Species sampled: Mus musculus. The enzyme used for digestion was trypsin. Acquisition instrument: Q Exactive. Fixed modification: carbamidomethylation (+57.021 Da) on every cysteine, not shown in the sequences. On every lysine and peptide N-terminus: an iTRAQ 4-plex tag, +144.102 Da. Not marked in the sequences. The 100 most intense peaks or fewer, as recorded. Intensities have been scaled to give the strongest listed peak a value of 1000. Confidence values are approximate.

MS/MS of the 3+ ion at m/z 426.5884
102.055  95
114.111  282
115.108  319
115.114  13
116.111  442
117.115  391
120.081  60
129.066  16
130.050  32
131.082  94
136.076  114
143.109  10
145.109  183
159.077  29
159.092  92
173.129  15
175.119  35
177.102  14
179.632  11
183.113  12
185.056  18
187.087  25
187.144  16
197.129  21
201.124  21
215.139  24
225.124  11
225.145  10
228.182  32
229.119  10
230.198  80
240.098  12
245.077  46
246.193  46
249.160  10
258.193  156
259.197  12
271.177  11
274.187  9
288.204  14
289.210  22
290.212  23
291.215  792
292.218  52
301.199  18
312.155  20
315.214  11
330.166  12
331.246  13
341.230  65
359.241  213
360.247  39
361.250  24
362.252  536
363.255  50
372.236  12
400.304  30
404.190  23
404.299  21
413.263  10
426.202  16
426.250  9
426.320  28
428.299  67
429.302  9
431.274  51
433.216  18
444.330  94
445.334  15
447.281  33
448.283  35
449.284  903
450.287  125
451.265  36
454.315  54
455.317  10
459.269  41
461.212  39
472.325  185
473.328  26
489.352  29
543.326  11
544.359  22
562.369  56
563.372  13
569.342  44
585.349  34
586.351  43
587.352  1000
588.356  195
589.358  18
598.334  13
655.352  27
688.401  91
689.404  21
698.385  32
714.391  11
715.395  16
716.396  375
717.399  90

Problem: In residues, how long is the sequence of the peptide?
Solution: The peptide has 9 residues.

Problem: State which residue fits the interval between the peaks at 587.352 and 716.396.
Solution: Difference 129.044, in line with glutamate (E) (residue mass 129.043).

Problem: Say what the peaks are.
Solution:
ion	m/z
imm(E)	102.06
reporter ion	114.11
reporter ion	115.11
reporter ion	115.11
reporter ion	116.11
reporter ion	117.12
SA-CO internal	131.08
intact tag	145.11
SA internal	159.08
LS-CO internal	173.13
LS-H2O internal	183.11
TL-CO internal	187.14
TL-H2O internal	197.13
LS internal	201.12
TL internal	215.14
y3^2	225.15
LD internal	229.12
a1	230.20
DE internal	245.08
b1	258.19
b1+i	259.20
y1-NH3	274.19
y1	291.22
y1+i	292.22
TLD-H2O internal	312.16
TLD internal	330.17
a2	331.25
b2-H2O	341.23
b2	359.24
b2+i	360.25
y2	362.25
y2+i	363.26
y3-H2O	431.27
a3	444.33
a3+i	445.33
y3	449.28
y3+i	450.29
b3-H2O	454.32
b3-H2O+i	455.32
b3	472.33
b3+i	473.33
y4-H2O	544.36
y4	562.37
y4+i	563.37
b4-H2O	569.34
b4	587.35
b4+i	588.36
b4+2i	589.36
a5	688.40
a5+i	689.40
b5-H2O	698.39
b5	716.40
b5+i	717.40

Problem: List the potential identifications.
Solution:
1) LTLDELSAK | confident

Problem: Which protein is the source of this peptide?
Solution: Sodium/potassium-transporting ATPase subunit alpha-4 (Atp1a4, Q9WV27), residues 55 to 63.

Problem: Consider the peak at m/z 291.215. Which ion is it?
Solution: Peak at m/z 291.215, assigned y1: the last residue (K), charge 1+.

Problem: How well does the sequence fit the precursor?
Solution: Calc. m/z 426.5900, error -3.8 ppm.

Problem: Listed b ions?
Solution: b1, b2, b3, b4 and b5.